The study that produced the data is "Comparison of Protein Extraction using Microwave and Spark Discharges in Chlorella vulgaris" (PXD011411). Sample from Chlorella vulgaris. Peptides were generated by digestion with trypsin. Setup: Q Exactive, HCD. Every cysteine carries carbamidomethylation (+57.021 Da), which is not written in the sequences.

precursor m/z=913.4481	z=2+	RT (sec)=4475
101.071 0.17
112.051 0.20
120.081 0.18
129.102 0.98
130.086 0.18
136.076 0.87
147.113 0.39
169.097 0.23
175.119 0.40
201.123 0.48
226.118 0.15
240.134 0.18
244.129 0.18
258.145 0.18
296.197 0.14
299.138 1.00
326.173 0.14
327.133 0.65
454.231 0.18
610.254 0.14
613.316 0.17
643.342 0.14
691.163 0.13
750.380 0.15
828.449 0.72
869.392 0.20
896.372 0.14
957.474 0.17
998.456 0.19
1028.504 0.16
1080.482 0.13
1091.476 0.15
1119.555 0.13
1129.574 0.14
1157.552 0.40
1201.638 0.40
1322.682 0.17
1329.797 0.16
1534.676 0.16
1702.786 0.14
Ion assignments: 101.071: immonium Q; 129.102: y1-H2O; 130.086: y1-NH3; 136.076: immonium Y; 147.113: y1; 244.129: int. DK; 258.145: y2-H2O; 299.138: a2; 327.133: b2; 454.231: int. PLQD; 643.342: y11++; 750.380: y13++; 828.449: y7; 869.392: b7; 957.474: y8; 998.456: b8; 1157.552: y10
Proposed sequence: YYVDKEAEPLQDVEK
Conf.: high
Close rivals: none
Molecular formula: C82H124N18O29; Calculated mass: 1824.8782 Da; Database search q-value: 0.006; Protein match: Uncharacterized protein (D9Q98_006104, A0A9D4TWX3); Protein positions: 121-135; Organism: Chlorella vulgaris; Neutral mass: 1824.882 Da; Residues whose order the peaks leave open: V3-D4, E6-A7, P9-E14